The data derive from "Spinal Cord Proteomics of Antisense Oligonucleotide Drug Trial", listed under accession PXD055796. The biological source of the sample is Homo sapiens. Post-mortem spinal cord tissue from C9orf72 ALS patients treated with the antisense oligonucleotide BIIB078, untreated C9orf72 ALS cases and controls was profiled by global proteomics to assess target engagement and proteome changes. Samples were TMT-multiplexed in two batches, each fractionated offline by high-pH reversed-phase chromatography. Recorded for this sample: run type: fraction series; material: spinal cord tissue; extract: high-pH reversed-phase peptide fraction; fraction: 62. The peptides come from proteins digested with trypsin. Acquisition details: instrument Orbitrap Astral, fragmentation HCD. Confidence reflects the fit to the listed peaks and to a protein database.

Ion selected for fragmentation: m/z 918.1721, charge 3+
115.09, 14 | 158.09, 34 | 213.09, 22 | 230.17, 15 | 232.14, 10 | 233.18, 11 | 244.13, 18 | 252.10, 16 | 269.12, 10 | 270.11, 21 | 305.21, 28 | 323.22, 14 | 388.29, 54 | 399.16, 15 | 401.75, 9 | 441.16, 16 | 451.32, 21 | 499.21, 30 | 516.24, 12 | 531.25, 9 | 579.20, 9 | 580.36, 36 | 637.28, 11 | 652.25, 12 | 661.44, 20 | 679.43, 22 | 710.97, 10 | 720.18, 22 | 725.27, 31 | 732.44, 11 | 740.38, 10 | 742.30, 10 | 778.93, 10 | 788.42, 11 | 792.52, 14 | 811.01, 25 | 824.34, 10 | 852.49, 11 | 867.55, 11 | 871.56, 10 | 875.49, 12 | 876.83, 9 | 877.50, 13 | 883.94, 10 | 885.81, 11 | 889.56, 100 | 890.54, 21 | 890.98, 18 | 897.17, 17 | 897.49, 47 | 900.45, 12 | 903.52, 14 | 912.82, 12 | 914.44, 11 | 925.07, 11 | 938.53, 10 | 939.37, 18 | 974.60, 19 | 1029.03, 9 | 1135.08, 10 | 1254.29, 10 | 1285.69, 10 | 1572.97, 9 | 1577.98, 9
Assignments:
mz,ion
269.12,b2-NH3
305.21,tag ion
451.32,y1
580.36,y2
661.44,y6^2
679.43,y3
710.97,y7^2
792.52,y4
811.01,y9^2
867.55,y10^2
871.56,y5-H2O
889.56,y5
925.07,y11^2
974.60,y12^2
1029.03,b15-NH3^2
Matches:
#1 [Acetyl]-SREM[Oxidation]QDVDLAEVK[TMTpro]PLVEK[TMTpro] | 0.99
Formula: C107[13C]14H204N26[15N]4O39S | Mass error: -1.1 ppm | Backbone bonds with an ion: 11 of 17 | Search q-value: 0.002 | Source protein: Protein NDRG1 (NDRG1, Q92597) | Position in protein: 2-19 | Protein's organism: Homo sapiens | Neutral mass: 2751.494 Da | Order taken from the database: S1-D6, A10-E11